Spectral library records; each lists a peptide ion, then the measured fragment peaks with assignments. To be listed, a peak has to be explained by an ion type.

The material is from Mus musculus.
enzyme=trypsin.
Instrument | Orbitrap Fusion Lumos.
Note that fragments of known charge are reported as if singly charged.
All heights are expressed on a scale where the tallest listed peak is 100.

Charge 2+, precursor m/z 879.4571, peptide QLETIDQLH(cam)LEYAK
129.102 [5] <y1-H2O>
136.076 [5] <immonium Y>
147.112 [6] <y1>
214.154 [11] <a2>
218.149 [8] <y2>
242.149 [13] <b2>
353.182 [4] <b3-H2O>
371.191 [11] <b3>
381.212 [9] <y3>
454.229 [4] <b4-H2O>
455.213 [9] <b4-NH3>
472.239 [3] <b4>
510.256 [5] <y4>
623.340 [8] <y5>
682.337 [3] <b6-H2O>
758.885 [12] <y12^2>
797.395 [4] <b13-H2O^2>
815.429 [8] <y13^2>
817.419 [20] <y6>
870.451 [100] <precursor-H2O^2>
930.499 [13] <y7>
1041.532 [4] <y8-NH3>
1058.560 [13] <y8>
1173.587 [72] <y9>
1286.677 [18] <y10>
1360.673 [7] <b11-NH3>
1387.716 [44] <y11>
1498.762 [4] <y12-H2O>
1516.760 [49] <y12>
Conf.: strong